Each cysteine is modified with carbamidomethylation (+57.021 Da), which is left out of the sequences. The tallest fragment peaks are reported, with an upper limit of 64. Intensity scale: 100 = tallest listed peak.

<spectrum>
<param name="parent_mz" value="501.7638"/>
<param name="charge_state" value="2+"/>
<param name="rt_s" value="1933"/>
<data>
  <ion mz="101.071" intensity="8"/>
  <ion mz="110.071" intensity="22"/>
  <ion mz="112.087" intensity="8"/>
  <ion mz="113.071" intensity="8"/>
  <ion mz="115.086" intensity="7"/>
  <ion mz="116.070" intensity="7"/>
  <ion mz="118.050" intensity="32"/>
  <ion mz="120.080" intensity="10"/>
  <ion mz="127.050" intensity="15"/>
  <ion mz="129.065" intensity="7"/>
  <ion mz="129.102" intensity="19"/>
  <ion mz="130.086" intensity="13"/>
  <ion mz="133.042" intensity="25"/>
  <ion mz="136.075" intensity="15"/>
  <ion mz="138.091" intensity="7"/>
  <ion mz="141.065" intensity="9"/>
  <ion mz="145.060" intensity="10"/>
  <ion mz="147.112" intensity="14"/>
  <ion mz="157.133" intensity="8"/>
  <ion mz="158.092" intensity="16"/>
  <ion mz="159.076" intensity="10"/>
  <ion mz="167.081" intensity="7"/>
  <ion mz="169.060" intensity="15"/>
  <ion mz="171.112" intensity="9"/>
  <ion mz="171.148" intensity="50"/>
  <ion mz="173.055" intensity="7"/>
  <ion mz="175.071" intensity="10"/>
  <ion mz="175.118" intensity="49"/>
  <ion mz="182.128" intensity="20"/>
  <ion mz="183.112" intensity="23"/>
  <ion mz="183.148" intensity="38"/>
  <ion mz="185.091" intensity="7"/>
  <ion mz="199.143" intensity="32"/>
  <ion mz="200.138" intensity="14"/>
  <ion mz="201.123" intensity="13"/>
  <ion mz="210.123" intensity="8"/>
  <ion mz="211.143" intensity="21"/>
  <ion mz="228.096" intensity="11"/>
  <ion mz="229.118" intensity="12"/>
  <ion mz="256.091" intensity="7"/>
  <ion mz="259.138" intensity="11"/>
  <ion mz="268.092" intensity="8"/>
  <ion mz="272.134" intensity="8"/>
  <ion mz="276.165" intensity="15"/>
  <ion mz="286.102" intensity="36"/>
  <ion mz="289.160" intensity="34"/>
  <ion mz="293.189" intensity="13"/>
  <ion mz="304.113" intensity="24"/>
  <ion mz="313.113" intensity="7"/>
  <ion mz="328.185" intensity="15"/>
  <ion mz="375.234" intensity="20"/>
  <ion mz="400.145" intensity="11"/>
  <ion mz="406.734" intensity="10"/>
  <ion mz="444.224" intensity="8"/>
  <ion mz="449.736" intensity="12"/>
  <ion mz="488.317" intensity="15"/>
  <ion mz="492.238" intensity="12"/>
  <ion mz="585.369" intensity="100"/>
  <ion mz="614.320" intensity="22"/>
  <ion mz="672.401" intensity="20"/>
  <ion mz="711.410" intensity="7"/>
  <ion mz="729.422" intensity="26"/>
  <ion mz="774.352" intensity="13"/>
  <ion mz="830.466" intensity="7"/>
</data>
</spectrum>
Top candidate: GDTGSPIVTR (confidence 99%)
Modified residues: none
Precursor mass error: -1.1 ppm
Cleavages seen: 8 of 9
Protein match: BMA-TDP-1 (Bma-tdp-1, A0A0K0JD55)
Observed mass: 1001.513 Da
Residues the ladder does not order: G1-D2
Labelled peaks: 112.087 imm R-NH3, 145.060 a2+, 158.092 y1-NH3+, 173.055 b2+, 175.118 y1+, 256.091 b3-H2O+, 259.138 y2-NH3+, 276.165 y2+, 293.189 y5++, 313.113 b4-H2O+, 375.234 y3+, 400.145 b5-H2O+, 406.734 y8-H2O++, 488.317 y4+, 585.369 y5+, 672.401 y6+, 711.410 y7-H2O+, 729.422 y7+, 830.466 y8+

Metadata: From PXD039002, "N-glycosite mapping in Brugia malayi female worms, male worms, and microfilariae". In terms of species, the sample is from Brugia malayi. Recorded for this sample: material: microfilariae; time: microfilariae; treatment: PNGase F deglycosylation in 18O water; extract: total tryptic peptides (no enrichment). enzyme=trypsin. Fragmentation by HCD; spectra measured on Q Exactive.